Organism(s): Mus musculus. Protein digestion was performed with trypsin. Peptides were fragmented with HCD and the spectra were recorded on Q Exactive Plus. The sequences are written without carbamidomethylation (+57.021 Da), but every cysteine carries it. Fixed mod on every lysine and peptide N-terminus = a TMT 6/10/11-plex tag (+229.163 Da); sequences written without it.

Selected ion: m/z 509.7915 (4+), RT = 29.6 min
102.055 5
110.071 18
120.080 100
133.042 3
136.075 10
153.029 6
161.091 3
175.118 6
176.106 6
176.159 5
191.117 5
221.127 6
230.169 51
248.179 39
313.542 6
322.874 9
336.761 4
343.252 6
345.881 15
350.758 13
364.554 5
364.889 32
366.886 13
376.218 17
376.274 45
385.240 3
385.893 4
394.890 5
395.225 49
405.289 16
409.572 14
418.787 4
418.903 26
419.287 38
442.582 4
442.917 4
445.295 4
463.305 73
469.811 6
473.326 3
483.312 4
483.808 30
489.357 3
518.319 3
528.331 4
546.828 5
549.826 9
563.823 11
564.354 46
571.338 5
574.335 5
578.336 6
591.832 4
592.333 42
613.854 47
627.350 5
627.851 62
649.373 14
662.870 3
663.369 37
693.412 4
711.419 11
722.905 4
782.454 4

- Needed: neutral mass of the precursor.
  2035.137 Da, calculated as (m/z − 1.00728) × 4.

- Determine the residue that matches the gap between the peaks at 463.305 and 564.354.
  Gap of 101.049 observed, consistent with residue mass 101.048 for threonine (T).

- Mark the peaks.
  {"376.274": "y1 +K", "463.305": "y2 +S", "564.354": "y3 +T", "711.419": "y4 +F", "782.454": "y5 +A", "343.252": "b1 +L", "350.758": "b2^2+ +K", "419.287": "b3^2+ +H", "483.808": "b4^2+ +E", "322.874": "b4^3+", "563.823": "b5^2+ +C", "376.218": "b5^3+", "592.333": "b6^2+ +G", "395.225": "b6^3+", "627.851": "b7^2+ +A", "418.903": "b7^3+", "663.369": "b8^2+ +A", "442.582": "b8^3+", "445.295": "y2-18", "693.412": "y4-18", "102.055": "immonium E", "110.071": "immonium H", "120.080": "immonium F", "133.042": "immonium C(cam)", "230.169": "cleaved tag", "442.917": "b8^3+ isotope"}

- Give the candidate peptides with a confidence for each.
  LKHECGAAFTSK
Estimated probability: 99%
Other possibilities: none